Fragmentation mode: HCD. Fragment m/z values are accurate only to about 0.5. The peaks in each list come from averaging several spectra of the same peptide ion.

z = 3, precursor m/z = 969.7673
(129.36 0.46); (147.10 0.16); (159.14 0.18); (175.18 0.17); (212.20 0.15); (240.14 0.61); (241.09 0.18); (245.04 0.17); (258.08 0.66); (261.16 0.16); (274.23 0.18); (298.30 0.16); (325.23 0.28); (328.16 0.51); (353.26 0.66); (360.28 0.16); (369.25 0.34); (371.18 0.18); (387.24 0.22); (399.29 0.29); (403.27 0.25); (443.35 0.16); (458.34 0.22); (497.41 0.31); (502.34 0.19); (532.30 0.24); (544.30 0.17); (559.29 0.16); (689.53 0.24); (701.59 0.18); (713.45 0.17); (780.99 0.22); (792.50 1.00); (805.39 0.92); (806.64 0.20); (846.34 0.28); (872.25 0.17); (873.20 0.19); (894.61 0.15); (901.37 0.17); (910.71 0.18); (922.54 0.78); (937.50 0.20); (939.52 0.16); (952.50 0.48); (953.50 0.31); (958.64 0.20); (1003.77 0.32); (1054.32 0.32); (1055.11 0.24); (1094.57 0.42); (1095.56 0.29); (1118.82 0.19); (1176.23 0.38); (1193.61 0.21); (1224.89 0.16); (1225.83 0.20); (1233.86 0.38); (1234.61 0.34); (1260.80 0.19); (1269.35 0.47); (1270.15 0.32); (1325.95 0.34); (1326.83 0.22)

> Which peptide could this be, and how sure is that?
EQLADDETADELQQQVHEDTDHVNK
Confidence: almost certain, 99%
Next best: nothing close

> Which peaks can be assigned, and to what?
353.26 [b3-H2O]; 258.08 [b2]; 240.14 [b2-H2O]; 1269.35 [y22++]; 1094.57 [y9]; 1176.23 [y20++]; 1233.86 [y21++]; 1325.95 [y23++]; 1003.77 [y17++]; 1054.32 [y18++]; 497.41 [y4]; 1095.56 [y9 M+1]; 846.34 [y14++]; 1193.61 [y10]; 1118.82 [y19++]; 371.18 [b3]; 910.71 [y15++]; 713.45 [y6]; 360.28 [y3]; 147.10 [y1]; 261.16 [y2]; 939.52 [y8-H2O]

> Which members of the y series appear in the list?
y1, y2, y3, y4, y6, y9, y10, y14, y15, y17, y18, y19, y20, y21, y22 and y23.